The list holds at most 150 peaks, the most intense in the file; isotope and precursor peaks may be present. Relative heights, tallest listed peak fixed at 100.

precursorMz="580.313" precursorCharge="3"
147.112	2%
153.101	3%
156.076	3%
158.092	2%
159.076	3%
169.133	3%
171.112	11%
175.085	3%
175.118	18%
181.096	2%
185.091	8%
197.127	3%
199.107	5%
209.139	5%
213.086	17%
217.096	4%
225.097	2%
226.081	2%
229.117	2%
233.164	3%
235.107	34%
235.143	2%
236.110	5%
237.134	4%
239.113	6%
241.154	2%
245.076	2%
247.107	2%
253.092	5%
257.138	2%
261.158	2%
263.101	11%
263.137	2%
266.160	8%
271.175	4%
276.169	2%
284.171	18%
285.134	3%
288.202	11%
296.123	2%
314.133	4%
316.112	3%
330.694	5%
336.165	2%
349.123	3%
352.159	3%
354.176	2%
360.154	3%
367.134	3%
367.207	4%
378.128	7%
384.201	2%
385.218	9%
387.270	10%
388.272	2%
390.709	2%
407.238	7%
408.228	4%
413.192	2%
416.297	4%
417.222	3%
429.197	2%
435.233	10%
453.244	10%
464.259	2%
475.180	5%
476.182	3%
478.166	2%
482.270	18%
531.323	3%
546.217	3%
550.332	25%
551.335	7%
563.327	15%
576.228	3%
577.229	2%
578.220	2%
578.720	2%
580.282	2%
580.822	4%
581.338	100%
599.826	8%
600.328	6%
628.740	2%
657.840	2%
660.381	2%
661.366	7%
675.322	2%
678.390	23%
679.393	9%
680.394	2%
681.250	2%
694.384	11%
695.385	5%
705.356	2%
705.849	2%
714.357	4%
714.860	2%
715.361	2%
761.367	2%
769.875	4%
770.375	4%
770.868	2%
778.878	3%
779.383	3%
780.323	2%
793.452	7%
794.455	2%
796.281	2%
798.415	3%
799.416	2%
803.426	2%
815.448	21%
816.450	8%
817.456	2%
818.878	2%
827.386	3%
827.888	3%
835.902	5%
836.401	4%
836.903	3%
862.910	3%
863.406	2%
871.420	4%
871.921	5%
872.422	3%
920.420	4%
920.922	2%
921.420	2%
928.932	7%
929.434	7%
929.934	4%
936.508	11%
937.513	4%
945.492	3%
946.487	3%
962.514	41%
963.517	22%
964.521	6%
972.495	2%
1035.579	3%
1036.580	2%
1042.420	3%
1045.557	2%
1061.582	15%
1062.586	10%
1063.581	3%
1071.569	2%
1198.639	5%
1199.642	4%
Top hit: FKLDEAVE(me)VYDKLR
Certainty: 0.40
Fragment assignments:
175.12: y1
288.20: y2
416.30: y3
531.32: y4
694.38: y5
793.45: y6
936.51: y7
1035.58: y8
276.17: b2
803.43: b7
946.49: b8
1045.56: b9
158.09: y1-NH3
271.18: y2-NH3
695.39: y5 13C
794.46: y6 13C
937.51: y7 13C
1036.58: y8 13C

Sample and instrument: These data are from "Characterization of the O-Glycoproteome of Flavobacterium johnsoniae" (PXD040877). The sample under study is from Flavobacterium johnsoniae UW101. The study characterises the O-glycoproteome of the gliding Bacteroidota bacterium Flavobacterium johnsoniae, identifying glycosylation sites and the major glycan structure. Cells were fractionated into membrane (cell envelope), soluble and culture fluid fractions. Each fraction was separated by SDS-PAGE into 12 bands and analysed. Proteins were proteolysed with trypsin. Instrument | Orbitrap Fusion Lumos.